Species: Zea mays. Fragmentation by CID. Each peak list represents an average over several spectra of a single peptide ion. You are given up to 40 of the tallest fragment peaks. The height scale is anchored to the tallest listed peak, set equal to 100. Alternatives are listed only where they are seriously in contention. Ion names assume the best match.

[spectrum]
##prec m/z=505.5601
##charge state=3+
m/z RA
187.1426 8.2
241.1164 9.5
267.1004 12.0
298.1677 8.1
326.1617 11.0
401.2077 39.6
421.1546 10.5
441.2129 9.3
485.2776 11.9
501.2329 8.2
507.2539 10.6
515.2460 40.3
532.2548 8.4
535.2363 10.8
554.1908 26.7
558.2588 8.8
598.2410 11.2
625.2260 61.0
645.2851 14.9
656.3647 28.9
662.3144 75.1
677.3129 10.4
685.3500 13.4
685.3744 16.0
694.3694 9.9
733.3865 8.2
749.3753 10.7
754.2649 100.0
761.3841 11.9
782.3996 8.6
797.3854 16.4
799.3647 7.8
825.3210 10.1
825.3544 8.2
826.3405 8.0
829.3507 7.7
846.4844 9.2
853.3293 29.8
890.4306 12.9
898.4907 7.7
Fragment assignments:
- 401.2077: y3 +PER
- 515.2460: y4 +N
- 662.3144: y5 +F
- 761.3841: y6 +V
- 890.4306: y7 +E
- 554.1908: b4
- 625.2260: b5 +A
- 754.2649: b6 +E
- 853.3293: b7 +V
- 645.2851: y5-NH3
- 421.1546: b3-H2O
Best hit: HWDDAEVFNPER
Assignment confidence: very high
Molecular formula: C67H91N19O22
Order not fixed by the main ion series: H1-D4, P10-R12